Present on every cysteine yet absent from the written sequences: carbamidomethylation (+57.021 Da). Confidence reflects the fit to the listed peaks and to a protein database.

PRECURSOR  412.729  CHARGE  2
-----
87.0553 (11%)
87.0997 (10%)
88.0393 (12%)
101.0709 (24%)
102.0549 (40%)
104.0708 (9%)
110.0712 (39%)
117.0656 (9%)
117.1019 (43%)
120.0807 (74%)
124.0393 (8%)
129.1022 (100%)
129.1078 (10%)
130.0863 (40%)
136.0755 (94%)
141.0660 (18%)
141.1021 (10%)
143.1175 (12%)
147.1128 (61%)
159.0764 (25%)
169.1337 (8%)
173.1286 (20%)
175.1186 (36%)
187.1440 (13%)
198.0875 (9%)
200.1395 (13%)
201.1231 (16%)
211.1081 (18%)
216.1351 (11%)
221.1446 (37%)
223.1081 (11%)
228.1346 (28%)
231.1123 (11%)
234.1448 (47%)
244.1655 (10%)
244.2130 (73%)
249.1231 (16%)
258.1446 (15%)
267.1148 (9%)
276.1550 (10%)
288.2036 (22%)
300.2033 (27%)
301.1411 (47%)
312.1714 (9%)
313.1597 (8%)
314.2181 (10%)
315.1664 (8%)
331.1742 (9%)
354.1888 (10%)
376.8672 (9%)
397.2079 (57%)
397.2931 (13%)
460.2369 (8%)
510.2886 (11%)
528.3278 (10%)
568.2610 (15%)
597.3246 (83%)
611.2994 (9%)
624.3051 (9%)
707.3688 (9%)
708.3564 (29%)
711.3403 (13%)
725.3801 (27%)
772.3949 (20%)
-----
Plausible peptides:
* VQSIYSK [high, 90%]
Modified residues: none
Chemical formula: C37H61N9O12
Intensity explained: 44%
Neutral mass: 823.443 Da
Ion assignments: immonium Q at 101.0709; y1-18 at 129.1022; y1-17 at 130.0863; immonium Y at 136.0755; y1 at 147.1128; a2 at 200.1395; b2-17 at 211.1081; y2-18 at 216.1351; b2 at 228.1346; y2 at 234.1448; b3 at 315.1664; y6-18^2+ at 354.1888; y3 at 397.2079; y4 at 510.2886; y5 at 597.3246; y6-18 at 707.3688; y6-17 at 708.3564; y6 at 725.3801

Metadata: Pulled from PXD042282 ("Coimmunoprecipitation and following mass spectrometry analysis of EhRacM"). Sample: Entamoeba histolytica HM-1:IMSS. DSP crosslinking, anti-HA agarose immunoprecipitation, HA-peptide elution; SP3 cleanup, reduction/alkylation, on-bead trypsin digestion; nanoLC C18 reverse-phase, Orbitrap Fusion Lumos DDA with HCD; Mascot/Scaffold search. The sample: strain: HM-1:IMSS; material: trophozoites; genotype: HA-EhRacM overexpression; treatment: DSP crosslinking; medium: BIS medium; extract: anti-HA co-immunoprecipitation eluate. The enzyme used for digestion was trypsin. The data come from Orbitrap Fusion Lumos.